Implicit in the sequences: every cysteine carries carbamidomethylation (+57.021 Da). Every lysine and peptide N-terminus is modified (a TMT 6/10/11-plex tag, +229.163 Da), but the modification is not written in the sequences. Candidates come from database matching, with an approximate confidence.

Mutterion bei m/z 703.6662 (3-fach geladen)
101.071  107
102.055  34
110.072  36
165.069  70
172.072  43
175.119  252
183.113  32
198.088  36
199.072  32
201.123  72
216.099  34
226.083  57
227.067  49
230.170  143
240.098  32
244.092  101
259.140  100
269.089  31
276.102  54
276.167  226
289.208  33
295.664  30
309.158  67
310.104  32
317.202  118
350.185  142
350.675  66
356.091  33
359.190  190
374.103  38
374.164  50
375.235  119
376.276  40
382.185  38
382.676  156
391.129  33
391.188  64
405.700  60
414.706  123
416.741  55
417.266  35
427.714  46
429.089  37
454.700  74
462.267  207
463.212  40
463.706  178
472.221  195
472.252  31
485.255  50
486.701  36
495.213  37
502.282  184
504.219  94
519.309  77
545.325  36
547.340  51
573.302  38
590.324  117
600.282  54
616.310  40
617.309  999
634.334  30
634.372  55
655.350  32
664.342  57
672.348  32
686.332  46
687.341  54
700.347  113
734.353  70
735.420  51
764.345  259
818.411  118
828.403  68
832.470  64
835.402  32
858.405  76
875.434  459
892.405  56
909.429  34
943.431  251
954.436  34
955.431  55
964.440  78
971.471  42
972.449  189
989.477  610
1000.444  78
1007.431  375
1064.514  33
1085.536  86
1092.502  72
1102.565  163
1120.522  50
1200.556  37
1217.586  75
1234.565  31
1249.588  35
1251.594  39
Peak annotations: 175.119 -> y1, 276.167 -> y2, 375.235 -> y3, 462.267 -> y4, 590.324 -> y5, 295.664 -> y5²⁺, 818.411 -> y7, 875.434 -> y8, 989.477 -> y9, 1102.565 -> y10, 1217.586 -> y11, 317.202 -> b1, 502.282 -> b3, 617.309 -> b4, 764.345 -> b5, 892.405 -> b6, 1007.431 -> b7, 1120.522 -> b8, 1234.565 -> b9, 259.140 -> y2-NH3, 573.302 -> y5-NH3, 687.341 -> y6-NH3, 858.405 -> y8-NH3, 971.471 -> y9-H2O, 972.449 -> y9-NH3, 1085.536 -> y10-NH3, 1200.556 -> y11-NH3, 485.255 -> b3-NH3, 600.282 -> b4-NH3, 700.347 -> b5-CH4SO, 828.403 -> b6-CH4SO, 943.431 -> b7-CH4SO, 289.208 -> a1, 417.266 -> a2, 172.072 -> internal-NG, 183.113 -> internal-VT-H2O, 198.088 -> internal-QS-H2O, 201.123 -> internal-VT, 216.099 -> internal-QS, 244.092 -> internal-QD, 276.102 -> internal-M[Oxidation]Q, 391.129 -> internal-DM[Oxidation]Q, 101.071 -> Imm-Q, 230.170 -> intact tag
Top candidate: SQGDM[Oxidation]QDLNGNNQSVTR
How sure: 0.99
Matched intensity: 65% | Bonds covered: 14 of 16 | Source protein: Signal transducer and activator of transcription 3 (Stat3, P52631) | Protein positions: 181-197

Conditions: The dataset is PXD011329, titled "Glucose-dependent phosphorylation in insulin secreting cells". This sample is of Rattus norvegicus origin. The sample: strain: INS-1E; material: cell lysate; medium: Krebs-Ringer bicarbonate HEPES buffer; extract: TiO2 phosphopeptide-enriched; multiplexed conditions: high glucose 16.7 mM and low glucose 2.5 mM at 5, 30 and 60 min. Proteins were cut into peptides with trypsin. Measurements were performed with LTQ Orbitrap Elite as the instrument.